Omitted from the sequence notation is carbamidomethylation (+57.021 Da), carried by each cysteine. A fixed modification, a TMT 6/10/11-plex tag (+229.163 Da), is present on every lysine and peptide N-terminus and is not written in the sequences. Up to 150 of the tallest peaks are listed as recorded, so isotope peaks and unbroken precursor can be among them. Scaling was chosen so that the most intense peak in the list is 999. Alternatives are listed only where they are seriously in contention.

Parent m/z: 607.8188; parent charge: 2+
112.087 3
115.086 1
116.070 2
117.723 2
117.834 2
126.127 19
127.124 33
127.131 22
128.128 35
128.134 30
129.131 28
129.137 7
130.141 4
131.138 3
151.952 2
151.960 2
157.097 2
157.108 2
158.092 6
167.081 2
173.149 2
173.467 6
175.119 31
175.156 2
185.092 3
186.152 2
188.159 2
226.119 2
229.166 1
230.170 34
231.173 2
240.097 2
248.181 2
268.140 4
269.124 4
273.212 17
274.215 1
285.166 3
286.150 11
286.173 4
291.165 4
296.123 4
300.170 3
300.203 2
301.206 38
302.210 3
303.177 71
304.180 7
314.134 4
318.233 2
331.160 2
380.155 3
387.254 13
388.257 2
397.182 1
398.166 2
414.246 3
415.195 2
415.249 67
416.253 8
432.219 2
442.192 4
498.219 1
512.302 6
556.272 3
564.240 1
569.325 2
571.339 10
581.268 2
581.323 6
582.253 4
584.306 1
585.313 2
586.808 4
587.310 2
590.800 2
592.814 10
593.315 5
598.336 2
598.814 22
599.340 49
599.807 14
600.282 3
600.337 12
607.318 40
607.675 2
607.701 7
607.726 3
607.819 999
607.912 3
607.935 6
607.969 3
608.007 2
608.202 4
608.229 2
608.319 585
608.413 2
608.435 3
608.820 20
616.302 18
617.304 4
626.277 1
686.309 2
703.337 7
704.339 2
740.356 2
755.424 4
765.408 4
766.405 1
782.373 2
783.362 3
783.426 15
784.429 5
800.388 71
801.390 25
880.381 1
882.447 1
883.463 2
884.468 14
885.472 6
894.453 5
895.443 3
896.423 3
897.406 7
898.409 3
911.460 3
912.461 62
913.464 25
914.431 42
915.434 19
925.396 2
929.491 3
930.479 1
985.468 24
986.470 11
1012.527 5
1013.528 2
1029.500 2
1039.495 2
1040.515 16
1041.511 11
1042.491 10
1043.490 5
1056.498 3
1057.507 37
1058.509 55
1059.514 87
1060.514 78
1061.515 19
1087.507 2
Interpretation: ANPSPSEQR
Confidence: 0.99
Modifications: only the fixed ones; Theoretical neutral mass: 1213.6254 Da; Mass error: -1.9 ppm; Bond coverage: 7 of 8; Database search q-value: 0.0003; Measured neutral mass: 1213.623 Da; Residues whose order the peaks leave open: P5-S6
Assigned peaks:
- 112.087: imm R-NH3
- 126.127: reporter
- 127.124: reporter
- 127.131: reporter
- 128.128: reporter
- 128.134: reporter
- 129.131: reporter
- 129.137: reporter
- 130.141: reporter
- 131.138: reporter
- 157.097: int PS-CO
- 157.108: y1-H2O
- 158.092: y1-NH3
- 167.081: int PS-H2O
- 175.119: y1
- 185.092: int PS
- 230.170: tag ion
- 231.173: tag ion M+1
- 273.212: a1
- 274.215: a1 M+1
- 285.166: y2-H2O
- 286.150: y2-NH3
- 296.123: int PSE-H2O
- 301.206: b1
- 302.210: b1 M+1
- 303.177: y2
- 304.180: y2 M+1
- 314.134: int PSE
- 387.254: a2
- 388.257: a2 M+1
- 415.195: y3-NH3
- 415.249: b2
- 416.253: b2 M+1
- 432.219: y3
- 442.192: int PSEQ
- 498.219: int PSPSE
- 512.302: b3
- 571.339: a4
- 581.323: b4-H2O
- 598.814: parent-H2O 2+
- 599.340: b4
- 607.819: parent 2+
- 616.302: y5
- 617.304: y5 M+1
- 626.277: int PSPSEQ
- 686.309: y6-NH3
- 703.337: y6
- 704.339: y6 M+1
- 765.408: b6-H2O
- 766.405: b6-H2O M+1
- 782.373: y7-H2O
- 783.362: y7-NH3
- 800.388: y7
- 801.390: y7 M+1
- 884.468: a7
- 885.472: a7 M+1
- 894.453: b7-H2O
- 896.423: y8-H2O
- 897.406: y8-NH3
- 898.409: y8-NH3 M+1
- 912.461: b7
- 913.464: b7 M+1
- 914.431: y8
- 915.434: y8 M+1
- 1012.527: a8
- 1013.528: a8 M+1
- 1040.515: b8
- 1041.511: b8 M+1

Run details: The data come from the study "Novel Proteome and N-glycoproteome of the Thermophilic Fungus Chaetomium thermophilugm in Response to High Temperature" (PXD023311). Sampled organism(s): Thermochaetoides thermophila. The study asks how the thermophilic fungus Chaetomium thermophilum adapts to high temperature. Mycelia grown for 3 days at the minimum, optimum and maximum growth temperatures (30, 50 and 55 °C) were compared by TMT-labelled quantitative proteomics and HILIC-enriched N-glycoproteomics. The digestion used trypsin. Peptides were fragmented with HCD and the spectra were recorded on Q Exactive Plus.